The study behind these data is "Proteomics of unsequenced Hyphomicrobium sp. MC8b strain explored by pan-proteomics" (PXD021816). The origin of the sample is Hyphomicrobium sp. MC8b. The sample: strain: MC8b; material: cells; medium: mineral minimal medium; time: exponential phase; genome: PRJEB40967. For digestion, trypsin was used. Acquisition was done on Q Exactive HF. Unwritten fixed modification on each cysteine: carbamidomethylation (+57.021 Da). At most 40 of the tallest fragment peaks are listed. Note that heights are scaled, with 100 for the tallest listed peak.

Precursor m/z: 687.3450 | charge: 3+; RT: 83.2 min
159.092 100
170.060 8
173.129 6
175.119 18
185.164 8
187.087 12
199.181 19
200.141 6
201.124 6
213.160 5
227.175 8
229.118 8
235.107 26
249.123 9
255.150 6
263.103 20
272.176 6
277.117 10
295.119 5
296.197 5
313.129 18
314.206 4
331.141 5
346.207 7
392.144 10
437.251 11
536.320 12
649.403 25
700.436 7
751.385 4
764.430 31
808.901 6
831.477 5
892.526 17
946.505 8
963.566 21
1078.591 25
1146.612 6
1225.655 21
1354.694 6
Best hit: GSWLDFEFDAKDIVYVR (prob. 0.99)
Formula: C97H138N22O28
Calculated monoisotopic mass: 2059.0051 Da
Matched intensity: 79%
Backbone bonds with an ion: 13 of 16
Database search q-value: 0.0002
Protein match: DNA-directed RNA polymerase subunit beta (rpoB, N0BCF3)
Position in protein: 188-204
Measured neutral mass: 2059.013 Da
Assignments:
immonium W: 159.092
y1: 175.119
internal IV-CO: 185.164
internal AK: 200.141
internal LD-CO: 201.124
internal IV: 213.160
internal LD: 229.118
internal DF-CO: 235.107
internal FE-CO: 249.123
internal DF: 263.103
internal FE: 277.117
b3-H2O: 313.129
b3: 331.141
internal DFE: 392.144
y3: 437.251
y4: 536.320
y5: 649.403
y12 2+: 751.385
y6: 764.430
y13 2+: 808.901
y7: 892.526
y8: 963.566
y9: 1078.591
y10: 1225.655
y11: 1354.694
Likely co-fragmented peptide: LLSLDMGALIAGAK [z=2] - b2 227.175, b3 314.206, y4 346.207, y8 700.436, y9 831.477, y10 946.505, y12 1146.612